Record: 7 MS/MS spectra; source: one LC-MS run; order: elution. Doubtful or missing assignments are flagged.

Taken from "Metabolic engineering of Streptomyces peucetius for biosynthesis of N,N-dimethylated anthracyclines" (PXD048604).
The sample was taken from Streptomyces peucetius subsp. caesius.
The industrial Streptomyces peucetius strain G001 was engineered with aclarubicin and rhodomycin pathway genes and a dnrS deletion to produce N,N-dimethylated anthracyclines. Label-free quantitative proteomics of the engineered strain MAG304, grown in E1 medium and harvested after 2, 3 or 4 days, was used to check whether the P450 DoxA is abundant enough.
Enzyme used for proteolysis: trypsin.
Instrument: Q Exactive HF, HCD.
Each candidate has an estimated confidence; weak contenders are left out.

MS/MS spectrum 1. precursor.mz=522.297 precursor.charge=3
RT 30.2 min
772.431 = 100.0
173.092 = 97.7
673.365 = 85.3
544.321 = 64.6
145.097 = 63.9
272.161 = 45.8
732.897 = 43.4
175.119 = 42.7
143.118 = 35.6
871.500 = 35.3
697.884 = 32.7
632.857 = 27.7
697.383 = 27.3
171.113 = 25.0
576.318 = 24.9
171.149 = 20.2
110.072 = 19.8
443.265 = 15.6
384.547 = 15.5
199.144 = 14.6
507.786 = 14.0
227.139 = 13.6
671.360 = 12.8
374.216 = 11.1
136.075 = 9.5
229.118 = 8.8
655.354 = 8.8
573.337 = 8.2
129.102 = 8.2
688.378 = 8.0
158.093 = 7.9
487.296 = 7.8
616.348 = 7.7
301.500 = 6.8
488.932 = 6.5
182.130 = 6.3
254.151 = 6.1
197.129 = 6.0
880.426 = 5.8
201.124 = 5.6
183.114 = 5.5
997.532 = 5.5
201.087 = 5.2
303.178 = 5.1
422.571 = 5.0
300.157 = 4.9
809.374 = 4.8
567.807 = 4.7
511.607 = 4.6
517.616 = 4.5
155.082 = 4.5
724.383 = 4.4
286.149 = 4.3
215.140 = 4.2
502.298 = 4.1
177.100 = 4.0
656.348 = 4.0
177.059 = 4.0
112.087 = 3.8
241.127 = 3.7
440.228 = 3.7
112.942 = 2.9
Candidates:
  VAELHEIREQALR isolated at M+1	99%
Formula: C67H114N22O21
Observed mass: 1563.869 Da (M+1 peak)
Explained peaks: [(772.431, "y6"), (173.092, "internal-AE-CO"), (272.161, "a3"), (732.897, "y12++"), (175.119, "y1"), (143.118, "a2"), (697.884, "y11++ M+1"), (632.857, "y10++"), (697.383, "y11++"), (171.113, "b2"), (576.318, "y9++"), (110.072, "Imm-H"), (443.265, "y7++"), (507.786, "y8++"), (688.378, "y11-H2O++"), (158.093, "y1-NH3"), (487.296, "y4"), (616.348, "y5"), (488.932, "y12+++"), (997.532, "y8-NH3"), (201.087, "internal-AE"), (300.157, "b3"), (567.807, "y9-NH3++"), (724.383, "y12-NH3++"), (286.149, "internal-RE"), (112.087, "Imm-R-NH3")]

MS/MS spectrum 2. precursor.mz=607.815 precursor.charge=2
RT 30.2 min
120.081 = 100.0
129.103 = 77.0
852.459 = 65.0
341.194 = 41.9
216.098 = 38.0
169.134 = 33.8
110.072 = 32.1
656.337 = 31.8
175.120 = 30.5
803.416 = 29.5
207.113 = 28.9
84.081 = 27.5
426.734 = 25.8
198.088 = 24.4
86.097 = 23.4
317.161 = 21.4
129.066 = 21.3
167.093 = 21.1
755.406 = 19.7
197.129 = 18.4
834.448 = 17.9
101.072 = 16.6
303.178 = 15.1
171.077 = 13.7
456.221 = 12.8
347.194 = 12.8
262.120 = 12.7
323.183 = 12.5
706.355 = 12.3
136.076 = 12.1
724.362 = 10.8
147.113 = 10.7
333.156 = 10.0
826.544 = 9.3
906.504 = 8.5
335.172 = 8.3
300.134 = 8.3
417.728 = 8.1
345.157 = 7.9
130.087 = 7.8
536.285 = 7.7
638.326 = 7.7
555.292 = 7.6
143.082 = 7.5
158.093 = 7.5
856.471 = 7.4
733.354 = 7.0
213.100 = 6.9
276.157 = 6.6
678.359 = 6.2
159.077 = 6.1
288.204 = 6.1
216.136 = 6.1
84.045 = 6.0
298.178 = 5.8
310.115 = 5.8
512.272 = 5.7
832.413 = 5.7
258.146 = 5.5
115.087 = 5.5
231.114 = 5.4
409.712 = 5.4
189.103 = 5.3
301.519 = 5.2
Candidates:
  GASFPVTVDH[Carbamidomethyl]K	75%
  something else	25%
Observed mass: 1213.615 Da
Explained peaks: [(120.081, "Imm-F"), (129.103, "y1-H2O"), (852.459, "y7"), (341.194, "y2"), (216.098, "b3"), (169.134, "internal-PV-CO"), (110.072, "Imm-H"), (656.337, "y5"), (84.081, "Imm-K-NH3"), (426.734, "y7++"), (198.088, "b3-H2O"), (129.066, "b2"), (755.406, "y6"), (197.129, "internal-PV"), (834.448, "y7-H2O"), (101.072, "a2"), (456.221, "y3"), (323.183, "y2-H2O"), (706.355, "internal-PVTVDH[Carbamidomethyl]"), (147.113, "y1"), (417.728, "y7-H2O++"), (345.157, "b4-H2O"), (130.087, "y1-NH3"), (638.326, "y5-H2O"), (555.292, "y4"), (159.077, "internal-AS"), (298.178, "internal-PVT"), (310.115, "internal-DH[Carbamidomethyl]"), (512.272, "internal-PVTVD")]

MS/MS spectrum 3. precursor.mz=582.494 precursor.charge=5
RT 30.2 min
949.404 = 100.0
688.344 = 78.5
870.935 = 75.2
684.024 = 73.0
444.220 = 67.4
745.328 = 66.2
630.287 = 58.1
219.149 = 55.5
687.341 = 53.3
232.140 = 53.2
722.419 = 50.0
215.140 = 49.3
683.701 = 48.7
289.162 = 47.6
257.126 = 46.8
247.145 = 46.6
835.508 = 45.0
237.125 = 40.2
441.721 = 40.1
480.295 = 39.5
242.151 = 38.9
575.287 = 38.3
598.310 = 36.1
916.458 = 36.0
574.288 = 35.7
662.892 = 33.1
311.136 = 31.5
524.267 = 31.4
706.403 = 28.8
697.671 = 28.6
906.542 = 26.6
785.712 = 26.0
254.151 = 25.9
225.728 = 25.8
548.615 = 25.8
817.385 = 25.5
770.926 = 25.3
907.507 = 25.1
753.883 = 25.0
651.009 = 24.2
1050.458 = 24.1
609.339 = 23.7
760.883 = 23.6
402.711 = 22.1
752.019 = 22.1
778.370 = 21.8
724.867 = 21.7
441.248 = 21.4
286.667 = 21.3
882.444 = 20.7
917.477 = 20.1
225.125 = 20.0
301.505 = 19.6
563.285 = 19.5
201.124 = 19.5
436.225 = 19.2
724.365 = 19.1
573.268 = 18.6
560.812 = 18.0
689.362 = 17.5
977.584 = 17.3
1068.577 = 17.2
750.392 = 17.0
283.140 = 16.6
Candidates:
  IQAAGITYYADPHGKRPGEINHNDGGR isolated at M+1	90%
Formula: C125H191N41O40
Observed mass: 2907.434 Da (M+1 peak)
Explained peaks: [(870.935, "y16++"), (232.140, "y2"), (289.162, "y3"), (441.721, "y8++"), (242.151, "b2"), (548.615, "y15+++"), (753.883, "y14++"), (1050.458, "y10-H2O"), (441.248, "b5"), (225.125, "b2-NH3")]

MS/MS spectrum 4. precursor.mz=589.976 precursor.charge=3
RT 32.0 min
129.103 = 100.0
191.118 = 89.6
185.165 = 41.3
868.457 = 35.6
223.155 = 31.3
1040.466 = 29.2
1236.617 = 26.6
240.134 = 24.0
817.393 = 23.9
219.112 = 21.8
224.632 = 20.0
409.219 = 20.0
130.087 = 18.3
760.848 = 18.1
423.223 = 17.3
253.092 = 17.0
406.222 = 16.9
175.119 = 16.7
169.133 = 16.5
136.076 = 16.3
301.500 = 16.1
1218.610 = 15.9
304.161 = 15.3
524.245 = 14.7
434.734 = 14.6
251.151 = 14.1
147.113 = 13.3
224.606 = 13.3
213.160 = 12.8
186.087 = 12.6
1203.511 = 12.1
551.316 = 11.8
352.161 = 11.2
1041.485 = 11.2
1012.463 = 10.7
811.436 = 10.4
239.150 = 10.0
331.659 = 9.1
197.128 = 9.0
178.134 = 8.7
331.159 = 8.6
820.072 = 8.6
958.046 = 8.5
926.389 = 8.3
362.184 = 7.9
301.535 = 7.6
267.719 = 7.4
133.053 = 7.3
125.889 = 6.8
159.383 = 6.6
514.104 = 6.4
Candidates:
  AFGQKPVGN[Deamidated]GPYKFEK	75%
  something else	25%
Observed mass: 1766.906 Da
Explained peaks: [(129.103, "y1-H2O"), (191.118, "a2"), (868.457, "y7"), (1236.617, "y11"), (219.112, "b2"), (130.087, "y1-NH3"), (423.223, "y3"), (406.222, "y6++"), (136.076, "Imm-Y"), (1218.610, "y11-H2O"), (434.734, "y7++"), (147.113, "y1"), (551.316, "y4"), (811.436, "y6")]

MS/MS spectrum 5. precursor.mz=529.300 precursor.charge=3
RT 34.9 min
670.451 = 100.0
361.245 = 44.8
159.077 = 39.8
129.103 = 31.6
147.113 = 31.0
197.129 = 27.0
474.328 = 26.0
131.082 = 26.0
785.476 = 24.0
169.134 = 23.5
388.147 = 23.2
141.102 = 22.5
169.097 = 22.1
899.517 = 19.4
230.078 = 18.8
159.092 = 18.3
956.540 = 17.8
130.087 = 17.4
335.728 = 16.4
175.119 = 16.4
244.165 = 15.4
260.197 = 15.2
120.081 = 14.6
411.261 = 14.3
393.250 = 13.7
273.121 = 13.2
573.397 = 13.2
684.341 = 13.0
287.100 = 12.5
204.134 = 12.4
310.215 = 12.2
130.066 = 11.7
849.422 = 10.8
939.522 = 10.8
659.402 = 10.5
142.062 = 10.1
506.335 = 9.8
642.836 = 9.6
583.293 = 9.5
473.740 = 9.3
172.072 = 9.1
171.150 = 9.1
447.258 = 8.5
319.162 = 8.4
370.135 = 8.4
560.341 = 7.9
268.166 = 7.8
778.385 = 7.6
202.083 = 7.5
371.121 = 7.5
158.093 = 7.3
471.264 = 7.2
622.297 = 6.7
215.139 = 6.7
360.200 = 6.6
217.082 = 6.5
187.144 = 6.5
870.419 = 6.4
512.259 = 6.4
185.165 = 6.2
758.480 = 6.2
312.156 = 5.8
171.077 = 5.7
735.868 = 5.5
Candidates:
  APVVSGGDAAVVLKDGK isolated at M+3	90%
Formula: C69H119N19O23
Protein's organism: Streptomyces peucetius
Observed mass: 1584.878 Da (M+3 peak)
Explained peaks: [(129.103, "y1-H2O"), (147.113, "y1"), (141.102, "a2"), (169.097, "b2"), (130.087, "y1-NH3"), (204.134, "y2"), (447.258, "y4"), (319.162, "y3"), (560.341, "y5"), (268.166, "b3"), (758.480, "y7")]

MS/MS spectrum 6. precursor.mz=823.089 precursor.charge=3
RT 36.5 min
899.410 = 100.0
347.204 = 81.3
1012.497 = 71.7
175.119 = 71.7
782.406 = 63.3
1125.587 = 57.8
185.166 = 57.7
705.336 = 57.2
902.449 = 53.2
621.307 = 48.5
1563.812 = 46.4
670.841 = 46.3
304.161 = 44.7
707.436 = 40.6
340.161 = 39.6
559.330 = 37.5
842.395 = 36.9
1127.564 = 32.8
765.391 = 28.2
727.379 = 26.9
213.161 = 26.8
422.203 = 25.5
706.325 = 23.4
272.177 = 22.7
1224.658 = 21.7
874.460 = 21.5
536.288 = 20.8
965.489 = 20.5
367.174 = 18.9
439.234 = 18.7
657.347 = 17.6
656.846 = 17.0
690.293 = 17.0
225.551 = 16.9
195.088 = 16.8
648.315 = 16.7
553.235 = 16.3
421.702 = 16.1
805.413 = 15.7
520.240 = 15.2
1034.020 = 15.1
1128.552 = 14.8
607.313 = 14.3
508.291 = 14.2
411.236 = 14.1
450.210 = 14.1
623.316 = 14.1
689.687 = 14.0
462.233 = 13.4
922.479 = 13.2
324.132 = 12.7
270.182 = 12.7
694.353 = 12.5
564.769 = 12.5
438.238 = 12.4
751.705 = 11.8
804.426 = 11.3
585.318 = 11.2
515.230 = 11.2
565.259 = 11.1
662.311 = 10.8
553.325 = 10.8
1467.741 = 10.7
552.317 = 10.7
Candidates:
  LVGEHSAAHPGGQVLLGHGWDATR isolated at M+2	99%
Formula: C108H165N35O32
Observed mass: 2466.245 Da (M+2 peak)
Explained peaks: [(899.410, "y8"), (347.204, "y3"), (1012.497, "y9"), (175.119, "y1"), (782.406, "y15++"), (1125.587, "y10"), (185.166, "a2"), (705.336, "y6"), (902.449, "b9"), (621.307, "b13++"), (1563.812, "y15"), (670.841, "b14++"), (340.161, "internal-PGGQ"), (842.395, "y7"), (765.391, "b8"), (727.379, "b15++"), (213.161, "b2"), (422.203, "y7++ M+1"), (1224.658, "y11"), (874.460, "a9"), (536.288, "b5"), (965.489, "y19++"), (367.174, "internal-HSAA"), (439.234, "internal-PGGQV"), (195.088, "internal-GH"), (648.315, "y5"), (421.702, "y7++"), (1034.020, "y20++"), (508.291, "a5"), (450.210, "y8++"), (623.316, "b6"), (462.233, "y4"), (324.132, "internal-GEH"), (270.182, "b3"), (694.353, "b7"), (751.705, "y22+++"), (553.325, "internal-PGGQVL M+1"), (552.317, "internal-PGGQVL")]

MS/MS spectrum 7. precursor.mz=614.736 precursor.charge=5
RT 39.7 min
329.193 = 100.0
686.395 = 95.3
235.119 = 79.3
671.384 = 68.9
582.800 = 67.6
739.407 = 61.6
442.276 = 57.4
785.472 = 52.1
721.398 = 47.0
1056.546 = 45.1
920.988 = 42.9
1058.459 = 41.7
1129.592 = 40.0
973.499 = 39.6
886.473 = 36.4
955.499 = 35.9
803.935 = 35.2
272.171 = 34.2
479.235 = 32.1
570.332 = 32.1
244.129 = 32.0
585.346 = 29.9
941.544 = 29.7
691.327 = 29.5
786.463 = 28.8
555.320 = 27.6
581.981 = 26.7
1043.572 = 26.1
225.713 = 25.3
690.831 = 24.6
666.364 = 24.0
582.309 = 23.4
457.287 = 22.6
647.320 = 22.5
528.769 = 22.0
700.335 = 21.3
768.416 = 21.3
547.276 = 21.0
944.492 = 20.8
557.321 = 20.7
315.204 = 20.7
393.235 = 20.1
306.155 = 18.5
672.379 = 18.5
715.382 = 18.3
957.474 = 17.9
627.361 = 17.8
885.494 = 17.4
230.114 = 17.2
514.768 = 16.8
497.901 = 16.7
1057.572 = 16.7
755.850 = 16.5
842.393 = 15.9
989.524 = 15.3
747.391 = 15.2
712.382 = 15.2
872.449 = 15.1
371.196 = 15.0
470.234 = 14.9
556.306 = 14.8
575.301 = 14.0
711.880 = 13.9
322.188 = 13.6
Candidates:
  AVLRDPSFSVGVPHALHTQDGVVTQKPGR isolated at M+1	99%
Formula: C135H218N42O40
Protein's organism: Streptomyces peucetius
Observed mass: 3068.644 Da (M+1 peak)
Explained peaks: [(329.193, "y3"), (686.395, "y6"), (235.119, "internal-PH"), (739.407, "b7"), (785.472, "y7"), (721.398, "b7-H2O"), (920.988, "y17++"), (1129.592, "b11"), (973.499, "b9"), (886.473, "b8"), (955.499, "b9-H2O"), (803.935, "y15++"), (244.129, "internal-SVG"), (585.346, "y5"), (941.544, "y9"), (555.320, "b5"), (581.981, "y16+++"), (666.364, "y19+++"), (457.287, "y4"), (768.416, "y14++"), (393.235, "y7++"), (306.155, "internal-PHA"), (230.114, "internal-TQ"), (712.382, "y13++ M+1"), (872.449, "y16++"), (556.306, "b11-H2O++"), (711.880, "y13++"), (322.188, "internal-HAL")]